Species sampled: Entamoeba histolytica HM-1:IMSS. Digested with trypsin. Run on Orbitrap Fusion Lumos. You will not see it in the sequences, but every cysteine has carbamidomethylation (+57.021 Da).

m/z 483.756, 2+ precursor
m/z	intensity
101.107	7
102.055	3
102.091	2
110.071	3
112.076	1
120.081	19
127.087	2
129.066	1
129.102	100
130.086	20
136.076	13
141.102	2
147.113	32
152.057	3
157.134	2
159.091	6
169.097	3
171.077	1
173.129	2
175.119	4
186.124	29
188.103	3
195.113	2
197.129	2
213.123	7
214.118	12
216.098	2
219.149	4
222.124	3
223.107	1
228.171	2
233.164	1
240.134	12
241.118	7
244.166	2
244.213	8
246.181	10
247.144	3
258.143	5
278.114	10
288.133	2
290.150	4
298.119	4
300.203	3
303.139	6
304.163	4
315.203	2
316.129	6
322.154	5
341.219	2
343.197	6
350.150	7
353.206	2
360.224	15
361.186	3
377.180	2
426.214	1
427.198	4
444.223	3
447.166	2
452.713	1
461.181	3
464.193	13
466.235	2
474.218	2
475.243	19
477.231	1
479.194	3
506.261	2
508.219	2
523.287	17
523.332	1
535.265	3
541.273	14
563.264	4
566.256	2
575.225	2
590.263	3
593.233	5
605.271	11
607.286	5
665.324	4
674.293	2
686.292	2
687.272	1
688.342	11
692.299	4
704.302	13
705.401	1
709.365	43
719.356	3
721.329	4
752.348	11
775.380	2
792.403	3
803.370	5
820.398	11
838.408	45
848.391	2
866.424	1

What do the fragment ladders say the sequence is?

With m/z 483.756 and charge 2+, the precursor has a neutral mass of 965.497 Da.

y series, C-terminal end first, starting from the mass of water plus a proton (19.018):
y1 147.113: +128.095 = K
y2 246.181: +99.068 = V
y3 360.224: +114.043 = N
y4 523.287: +163.063 = Y
y5 709.365: +186.078 = W
y6 838.408: +129.043 = E
From: last y ion; to: whole peptide (MH+); difference: 128.10 = K

b series from the N-terminal end, starting value H+ (1.007):
b2 258.143: +257.136 = a mass that would fit A + W, or E + K, or R + T
b3 444.223: +186.080 = W
b4 607.286: +163.063 = Y
b5 721.329: +114.043 = N
b6 820.398: +99.069 = V
Last b ion to whole peptide (MH+, less water): 128.10 = K

The matching sequence is KEWYNVK, which has a calculated mass of 965.497 Da.

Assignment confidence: confident, 99%
Labelled peaks:
147.113  y1
246.181  y2
360.224  y3
523.287  y4
709.365  y5
838.408  y6
258.143  b2
444.223  b3
607.286  b4
721.329  b5
820.398  b6
129.102  y1-18
130.086  y1-17
228.171  y2-18
343.197  y3-17
506.261  y4-17
240.134  b2-18
241.118  b2-17
426.214  b3-18
427.198  b3-17
590.263  b4-17
704.302  b5-17
803.370  b6-17
101.107  a1
792.403  a6
475.243  parent-17^2
186.124  int NV-28
214.118  int NV
278.114  int YN
288.133  int EW-28
298.119  int EW-18
316.129  int EW
322.154  int WY-28
350.150  int WY
377.180  int YNV
461.181  int EWY-18
464.193  int WYN
479.194  int EWY
563.264  int WYNV
593.233  int EWYN
102.055  E immonium
136.076  Y immonium
159.091  W immonium